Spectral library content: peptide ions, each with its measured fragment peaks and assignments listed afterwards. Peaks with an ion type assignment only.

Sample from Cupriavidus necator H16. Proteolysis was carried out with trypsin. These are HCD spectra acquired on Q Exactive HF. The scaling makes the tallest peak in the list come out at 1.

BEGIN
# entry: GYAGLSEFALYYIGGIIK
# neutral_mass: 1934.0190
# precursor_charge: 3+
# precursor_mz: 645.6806
|peak_mz|intensity|label|
|-----|-----|-----|
|136.076|1.00|imm(Y)|
|147.113|0.09|y(1)|
|193.097|0.54|a(2)|
|217.082|0.05|int. SE|
|219.113|0.02|int. FA|
|221.092|0.23|b(2)|
|228.134|0.10|int. IGG|
|249.160|0.10|int. LY-CO|
|260.197|0.11|y(2)|
|277.154|0.05|int. LY|
|292.129|0.07|b(3)|
|299.139|0.11|int. YY-CO|
|327.133|0.05|int. YY|
|341.218|0.09|int. IGGI|
|349.151|0.03|b(4)|
|364.150|0.05|int. SEF|
|391.198|0.05|int. YIGG|
|430.302|0.07|y(4)|
|434.240|0.06|a(5)|
|435.188|0.04|int. SEFA|
|440.216|0.03|int. LYY|
|462.234|0.03|b(5)|
|487.324|0.38|y(5)|
|600.408|0.35|y(6)|
|660.300|0.03|b(7)-H2O|
|678.310|0.04|b(7)|
|763.471|0.52|y(7)|
|807.366|0.03|b(8)-H2O|
|825.381|0.05|b(8)|
|878.405|0.07|b(9)-H2O|
|896.416|0.09|b(9)|
|926.535|0.45|y(8)|
|991.484|0.04|b(10)-H2O|
|1009.497|0.04|b(10)|
|1039.619|0.16|y(9)|
|1110.656|0.10|y(10)|
|1257.727|0.05|y(11)|
END
Chance of being right: 0.99

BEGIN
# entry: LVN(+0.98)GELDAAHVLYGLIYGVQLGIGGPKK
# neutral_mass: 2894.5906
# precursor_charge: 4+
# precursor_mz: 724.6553
|peak_mz|intensity|label|
|-----|-----|-----|
|213.160|0.50|b(2)|
|221.092|0.07|int. YG|
|226.155|0.09|int. PK|
|302.098|0.20|int. N(+0.98)GE|
|334.176|0.10|int. LYG|
|372.261|0.07|y(3)|
|415.182|0.07|int. N(+0.98)GEL|
|429.282|0.09|y(4)|
|440.768|0.07|y(9)-NH3++|
|486.303|0.27|y(5)|
|527.325|0.11|y(11)++|
|599.387|0.07|y(6)|
|608.856|0.38|y(12)++|
|656.409|0.62|y(7)|
|665.399|0.10|y(13)++|
|727.368|0.09|b(14)++|
|750.448|0.07|y(15)++|
|769.493|0.46|y(8)|
|831.988|0.05|y(16)++|
|832.482|0.06|y(16)++ 13C|
|856.810|0.05|y(25)+++|
|857.142|0.11|y(25)+++ 13C|
|880.528|0.18|y(9)-NH3|
|888.522|0.07|y(17)++|
|895.153|0.43|y(26)+++|
|897.551|0.52|y(9)|
|928.179|0.05|y(27)+++|
|938.059|0.07|y(18)++|
|938.558|0.10|y(18)++ 13C|
|996.620|0.20|y(10)|
|1006.593|0.13|y(19)++|
|1021.495|0.24|b(10)|
|1042.106|0.07|y(20)++|
|1053.644|0.86|y(11)|
|1077.625|0.08|y(21)++|
|1135.140|0.13|y(22)++|
|1191.684|0.05|y(23)++|
|1216.706|1.00|y(12)|
|1329.790|0.22|y(13)|
|1453.737|0.05|b(14)|
|1499.895|0.08|y(15)|
END
Chance of being right: 0.95

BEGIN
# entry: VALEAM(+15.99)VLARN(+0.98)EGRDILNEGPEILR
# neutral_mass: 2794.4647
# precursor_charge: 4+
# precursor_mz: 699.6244
|peak_mz|intensity|label|
|-----|-----|-----|
|215.139|0.13|int. LE-CO|
|243.134|0.12|int. LE|
|284.197|0.09|b(3)|
|314.174|0.04|int. ALE|
|314.195|0.04|y(5)++|
|401.287|0.05|y(3)|
|530.332|0.03|y(4)|
|627.383|0.10|y(5)|
|651.676|0.06|y(17)+++|
|684.406|0.11|y(6)|
|689.371|0.05|y(18)+++|
|722.392|0.06|y(19)+++|
|741.407|0.10|y(13)++|
|771.406|0.10|y(20)+++|
|795.085|0.56|y(21)+++|
|805.929|0.31|y(14)++|
|838.099|0.73|y(22)+++|
|863.443|0.08|y(15)++|
|875.794|1.00|y(23)+++|
|899.473|0.59|y(24)+++|
|927.484|0.03|y(8)|
|1025.031|0.03|y(18)-NH3++|
|1153.654|0.04|y(10)|
END
Chance of being right: 0.95